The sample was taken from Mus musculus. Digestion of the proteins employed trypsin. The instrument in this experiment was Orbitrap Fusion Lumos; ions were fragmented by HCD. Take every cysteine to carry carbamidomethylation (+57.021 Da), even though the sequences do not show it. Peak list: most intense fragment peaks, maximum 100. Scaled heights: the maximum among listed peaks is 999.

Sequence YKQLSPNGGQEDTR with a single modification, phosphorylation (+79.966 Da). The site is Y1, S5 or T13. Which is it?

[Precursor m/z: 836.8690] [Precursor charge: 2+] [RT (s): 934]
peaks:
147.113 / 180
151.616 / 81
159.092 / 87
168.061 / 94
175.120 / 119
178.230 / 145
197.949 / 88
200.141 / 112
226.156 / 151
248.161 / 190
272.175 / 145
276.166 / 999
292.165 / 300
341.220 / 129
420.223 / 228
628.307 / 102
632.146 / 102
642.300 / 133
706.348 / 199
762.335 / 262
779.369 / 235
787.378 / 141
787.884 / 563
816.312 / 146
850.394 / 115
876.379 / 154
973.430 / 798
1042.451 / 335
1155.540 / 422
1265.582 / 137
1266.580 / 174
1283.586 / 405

b2 at 292.165 and b3 at 420.223: consistent with S5, not with Y1. The ions y2 at 276.166, y7 at 762.335 and y9 at 973.430 fit S5 and not T13. YKQLS(ph)PNGGQEDTR, with S5 as the site.

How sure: 99%
Marked peaks: {"175.120": "y1", "276.166": "y2", "292.165": "b2", "420.223": "b3", "642.300": "y12-H3PO4++", "706.348": "y13-H3PO4++", "762.335": "y7", "787.884": "precursor-H3PO4++", "876.379": "y8", "973.430": "y9", "1042.451": "y10-H3PO4", "1155.540": "y11-H3PO4", "1283.586": "y12-H3PO4"}